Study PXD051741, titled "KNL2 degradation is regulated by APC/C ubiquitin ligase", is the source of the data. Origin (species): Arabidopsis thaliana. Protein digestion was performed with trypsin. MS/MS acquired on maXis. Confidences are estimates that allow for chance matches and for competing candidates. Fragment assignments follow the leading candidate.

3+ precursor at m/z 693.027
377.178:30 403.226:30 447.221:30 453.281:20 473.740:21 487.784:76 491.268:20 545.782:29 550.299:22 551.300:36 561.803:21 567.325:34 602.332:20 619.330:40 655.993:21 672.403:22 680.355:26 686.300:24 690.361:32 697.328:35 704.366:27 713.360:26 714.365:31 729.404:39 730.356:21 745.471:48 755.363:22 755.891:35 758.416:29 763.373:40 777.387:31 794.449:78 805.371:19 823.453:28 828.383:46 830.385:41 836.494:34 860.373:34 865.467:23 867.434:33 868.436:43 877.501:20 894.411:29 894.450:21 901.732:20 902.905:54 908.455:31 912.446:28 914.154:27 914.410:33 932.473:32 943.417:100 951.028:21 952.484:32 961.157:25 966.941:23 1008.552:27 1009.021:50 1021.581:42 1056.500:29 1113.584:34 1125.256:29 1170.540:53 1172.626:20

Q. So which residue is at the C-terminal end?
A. R, that is, arginine.

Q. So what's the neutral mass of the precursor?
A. The calculation (m/z − 1.00728) × 3 returns 2076.059 Da.

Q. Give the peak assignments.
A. 403.226 -> y3, 550.299 -> y4, 713.360 -> y5, 828.383 -> y6, 943.417 -> y7, 1056.500 -> y8, 1170.540 -> y9, 453.281 -> b4, 567.325 -> b5, 794.449 -> b8, 1021.581 -> b10

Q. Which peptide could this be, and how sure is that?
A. KNPLNLGGINLDDYFVER
Confidence: very strong, 99%

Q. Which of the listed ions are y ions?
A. y3, y4, y5, y6, y7, y8 and y9.

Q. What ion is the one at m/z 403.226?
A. The ion observed at m/z 403.226 is y3. It represents the last 3 residues (VER), charge 1+.

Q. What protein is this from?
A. Uncharacterized protein AT4g20720 (F21C20.70, Q9SVH5), residues 191 to 208; number of other genes with the same peptide: 7.

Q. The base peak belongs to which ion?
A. The ion observed at m/z 943.417 is y7. It represents the last 7 residues (DDYFVER), charge 1+.